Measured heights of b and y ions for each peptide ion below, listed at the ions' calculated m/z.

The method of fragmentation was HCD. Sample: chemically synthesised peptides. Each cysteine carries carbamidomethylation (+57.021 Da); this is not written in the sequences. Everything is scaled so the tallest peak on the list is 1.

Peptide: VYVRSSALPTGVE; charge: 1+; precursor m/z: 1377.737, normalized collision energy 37
```
148.060=0.050 (y1)
247.129=0.050 (y2)
263.139=1.000 (b2)
304.150=0.040 (y3)
362.207=0.160 (b3)
405.198=0.080 (y4)
502.251=0.570 (y5)
518.309=0.410 (b4)
605.341=0.080 (b5)
615.335=0.100 (y6)
692.373=0.070 (b6)
763.410=0.200 (b7)
876.494=0.140 (b8)
1016.537=0.050 (y10)
1131.616=0.070 (b11)
1230.684=0.090 (b12)
```

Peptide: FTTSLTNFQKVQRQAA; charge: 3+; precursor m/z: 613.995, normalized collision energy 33
```
161.092=0.090 (y2)
249.123=0.480 (b2)
289.151=0.030 (y3)
400.741=0.060 (y7++)
437.203=0.020 (b4)
445.252=0.220 (y4)
464.770=0.030 (y8++)
538.304=0.110 (y9++)
573.310=0.410 (y5)
595.325=0.200 (y10++)
645.849=0.540 (y11++)
651.335=0.010 (b6)
672.379=0.440 (y6)
702.391=0.330 (y12++)
745.907=0.570 (y13++)
796.431=1.000 (y14++)
800.474=0.320 (y7)
846.955=0.280 (y15++)
928.532=0.210 (y8)
1075.601=0.120 (y9)
1189.644=0.120 (y10)
1290.691=0.100 (y11)
1403.775=0.010 (y12)
```

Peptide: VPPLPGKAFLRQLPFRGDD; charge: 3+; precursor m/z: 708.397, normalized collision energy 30
```
197.128=0.315 (b2)
294.181=0.093 (b3)
407.265=0.074 (b4)
810.436=0.019 (y14++)
858.963=0.481 (y15++)
915.505=0.074 (y16++)
964.031=1.000 (y17++)
1012.557=0.037 (y18++)
```

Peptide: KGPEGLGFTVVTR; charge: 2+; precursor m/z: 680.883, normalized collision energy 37
```
175.119=0.300 (y1)
186.124=0.060 (b2)
276.167=0.110 (y2)
375.235=0.110 (y3)
412.219=0.060 (b4)
444.235=0.010 (b9++)
469.241=0.030 (b5)
474.303=0.110 (y4)
575.351=0.250 (y5)
582.325=0.060 (b6)
588.325=0.200 (y11++)
616.835=0.040 (y12++)
639.346=0.020 (b7)
722.420=0.190 (y6)
779.441=1.000 (y7)
786.414=0.030 (b8)
887.462=0.040 (b9)
892.525=0.240 (y8)
949.547=0.870 (y9)
986.531=0.050 (b10)
1078.589=0.320 (y10)
1085.599=0.020 (b11)
1175.642=0.180 (y11)
1232.663=0.690 (y12)
```